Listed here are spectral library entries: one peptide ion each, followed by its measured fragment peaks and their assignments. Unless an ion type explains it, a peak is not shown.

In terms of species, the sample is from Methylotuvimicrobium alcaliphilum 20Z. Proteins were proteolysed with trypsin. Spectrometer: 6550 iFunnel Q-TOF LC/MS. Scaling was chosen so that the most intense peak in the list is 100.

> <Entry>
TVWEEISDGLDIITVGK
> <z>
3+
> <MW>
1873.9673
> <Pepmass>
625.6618
"M/Z","Relative intensity","Annotation"
"86.096","100","imm. L/I"
"517.331","34","y5"
"404.250","24","y4"
"745.440","21","y7"
"72.080","17","imm. V"
"645.285","16","b5"
"201.125","12","b2"
"550.304","12","y11-18(2+)"
"204.134","9","y2"
"102.054","9","imm. E"
"858.519","9","y8"
"999.439","8","b9-18"
"498.232","8","b4-18"
"845.396","7","b7"
"1117.598","6","y11"
P(correct): 0.99